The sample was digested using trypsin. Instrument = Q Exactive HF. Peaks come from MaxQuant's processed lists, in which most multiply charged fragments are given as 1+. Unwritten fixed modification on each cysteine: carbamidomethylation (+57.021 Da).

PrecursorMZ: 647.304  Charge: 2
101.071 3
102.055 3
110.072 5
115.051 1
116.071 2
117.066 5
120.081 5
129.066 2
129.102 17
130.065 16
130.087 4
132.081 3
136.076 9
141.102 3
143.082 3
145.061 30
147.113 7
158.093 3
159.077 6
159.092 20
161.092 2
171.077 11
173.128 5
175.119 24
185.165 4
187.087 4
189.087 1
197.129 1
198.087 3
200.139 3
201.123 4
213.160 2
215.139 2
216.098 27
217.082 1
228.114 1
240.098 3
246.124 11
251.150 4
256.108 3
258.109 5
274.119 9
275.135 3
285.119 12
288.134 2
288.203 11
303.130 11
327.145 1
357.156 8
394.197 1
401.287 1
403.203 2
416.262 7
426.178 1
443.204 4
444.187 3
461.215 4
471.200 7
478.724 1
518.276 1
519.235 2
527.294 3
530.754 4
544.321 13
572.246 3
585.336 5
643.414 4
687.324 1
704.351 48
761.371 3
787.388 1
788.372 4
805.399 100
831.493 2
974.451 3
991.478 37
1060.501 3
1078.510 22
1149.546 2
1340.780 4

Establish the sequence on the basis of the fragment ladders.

Precursor m/z 647.304, charge 2+, neutral mass 1292.593 Da.

y ladder, starting at 19.018 for water plus a proton, read from the C-terminus:
y1 175.119: +156.101 = R
y2 288.203: +113.084 = L/I
y3 416.262: +128.059 = Q
y4 544.321: +128.059 = Q
y5 704.351: +160.030 = C(+57.02)
y6 805.399: +101.048 = T
y7 991.478: +186.079 = W
y8 1078.510: +87.032 = S
y9 1149.546: +71.036 = A
Step from the last y ion to MH+: 144.05 = a gap consistent with G + S

b series, N-terminal residue first, counted from a proton (1.007):
b2 145.061: +144.054 = a gap consistent with G + S
b3 216.098: +71.037 = A
b4 303.130: +87.032 = S

Together the steps give <gap 144.054>ASWTCQQLR, with each open stretch written as its mass. Read L as L or I.

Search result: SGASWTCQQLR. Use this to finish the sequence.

144.054: SG, 144.053 by calculation
Whole peptide: calculated 1292.593 Da, measured 1292.593.

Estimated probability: 0.99
Fragment matches: y1 175.119; y2 288.203; y3 416.262; y4 544.321; y5 704.351; y6 805.399; y6++ 403.203; y7 991.478; y8 1078.510; y9 1149.546; b2 145.061; b3 216.098; b4 303.130; y1-NH3 158.093; y4-NH3 527.294; y5-NH3 687.324; y6-H2O 787.388; y6-NH3 788.372; y6-H2O++ 394.197; y7-NH3 974.451; y8-H2O 1060.501; y8-H2O++ 530.754; b3-H2O 198.087; b4-H2O 285.119; b5-H2O 471.200; b6-H2O 572.246; a2 117.066; a4 275.135; int. GA 129.066; int. AS 159.077; int. SW-CO 246.124; int. SW-H2O 256.108; int. SW 274.119; int. WT 288.134; imm Q 101.071; imm W 159.092